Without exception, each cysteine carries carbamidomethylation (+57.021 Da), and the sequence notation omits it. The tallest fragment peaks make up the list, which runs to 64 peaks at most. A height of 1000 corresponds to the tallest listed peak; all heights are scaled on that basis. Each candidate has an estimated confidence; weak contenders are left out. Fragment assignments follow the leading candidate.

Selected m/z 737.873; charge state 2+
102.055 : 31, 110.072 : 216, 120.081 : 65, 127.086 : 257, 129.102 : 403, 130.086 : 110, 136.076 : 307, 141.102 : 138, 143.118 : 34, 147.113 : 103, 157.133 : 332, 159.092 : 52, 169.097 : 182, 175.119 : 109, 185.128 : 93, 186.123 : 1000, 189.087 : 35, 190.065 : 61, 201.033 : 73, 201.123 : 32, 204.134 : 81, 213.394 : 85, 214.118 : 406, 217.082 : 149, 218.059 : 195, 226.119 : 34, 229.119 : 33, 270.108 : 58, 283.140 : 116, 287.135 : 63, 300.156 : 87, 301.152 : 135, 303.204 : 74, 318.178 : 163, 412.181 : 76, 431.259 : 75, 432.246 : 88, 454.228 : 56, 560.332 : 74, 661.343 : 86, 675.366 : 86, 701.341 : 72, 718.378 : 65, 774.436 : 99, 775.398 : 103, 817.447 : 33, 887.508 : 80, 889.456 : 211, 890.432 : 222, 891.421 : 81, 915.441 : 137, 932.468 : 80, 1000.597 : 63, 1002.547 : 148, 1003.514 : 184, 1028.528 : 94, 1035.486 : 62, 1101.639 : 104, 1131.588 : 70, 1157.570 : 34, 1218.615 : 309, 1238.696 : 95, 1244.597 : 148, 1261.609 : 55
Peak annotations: none
Leading candidate: unidentified
Observed mass: 1473.731 Da

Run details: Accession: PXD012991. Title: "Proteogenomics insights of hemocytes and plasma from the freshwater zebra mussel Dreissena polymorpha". Sample origin: Dreissena polymorpha. Proteolysis was carried out with trypsin. The instrument in this experiment was Q Exactive.